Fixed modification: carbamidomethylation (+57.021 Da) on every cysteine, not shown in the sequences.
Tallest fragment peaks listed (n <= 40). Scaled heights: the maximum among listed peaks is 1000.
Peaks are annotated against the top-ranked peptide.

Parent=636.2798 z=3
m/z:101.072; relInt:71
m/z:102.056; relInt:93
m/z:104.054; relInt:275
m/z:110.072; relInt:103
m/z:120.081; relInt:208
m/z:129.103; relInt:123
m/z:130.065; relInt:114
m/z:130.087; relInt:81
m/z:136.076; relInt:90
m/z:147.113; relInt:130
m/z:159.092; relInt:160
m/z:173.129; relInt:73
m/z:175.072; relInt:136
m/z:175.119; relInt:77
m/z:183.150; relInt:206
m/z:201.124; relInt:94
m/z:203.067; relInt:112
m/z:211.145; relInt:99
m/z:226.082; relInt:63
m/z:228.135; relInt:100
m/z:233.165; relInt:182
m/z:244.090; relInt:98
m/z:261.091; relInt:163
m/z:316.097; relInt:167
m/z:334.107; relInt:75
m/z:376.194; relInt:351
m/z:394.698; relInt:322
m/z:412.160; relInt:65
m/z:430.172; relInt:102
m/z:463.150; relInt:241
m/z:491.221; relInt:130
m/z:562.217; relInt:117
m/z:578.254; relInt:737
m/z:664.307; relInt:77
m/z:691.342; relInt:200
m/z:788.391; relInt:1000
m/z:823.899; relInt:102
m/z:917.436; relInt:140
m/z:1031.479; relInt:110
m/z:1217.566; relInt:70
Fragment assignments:
175.119 → y1
376.194 → y4
491.221 → y5
578.254 → y6
691.342 → y7
788.391 → y8
394.698 → y8 2+
917.436 → y9
1031.479 → y10
1217.566 → y11
203.067 → b2
334.107 → b3
463.150 → b4
562.217 → b5
664.307 → y12-H2O 2+
316.097 → b3-H2O
175.072 → a2
173.129 → int IS-CO
183.150 → int PI-CO
201.124 → int IS
211.145 → int PI
228.135 → int VQ
261.091 → int ME
412.160 → int WNE-H2O
430.172 → int WNE
101.072 → immonium Q
102.056 → immonium E
104.054 → immonium M
159.092 → immonium W
Assignment: DSMEVQWNEPISDGGSR - 99%
Mods: none
Elemental formula: C78H119N23O31S
Calculated monoisotopic mass: 1905.8163 Da
Precursor error: +0.7 ppm
Explained intensity: 81%
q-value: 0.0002
Measured neutral mass: 1905.818 Da
Stretches of unproven order: D1-S2, G14-S16

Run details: Sampled organism(s): Homo sapiens. SDS lysis, bead homogenisation, SP3 clean-up, trypsin/LysC digestion, StageTips; pooled peptide reference; nanoLC C18 200-min gradient; Q Exactive HF-X Top20 DDA (reference) or Orbitrap Fusion (individual samples); label-free. Conditions of this sample: run type: pooled QC; method: Q Exactive HF-X, label-free data-dependent acquisition, unfractionated. Proteins were proteolysed with trypsin. Ion dissociation was performed by HCD.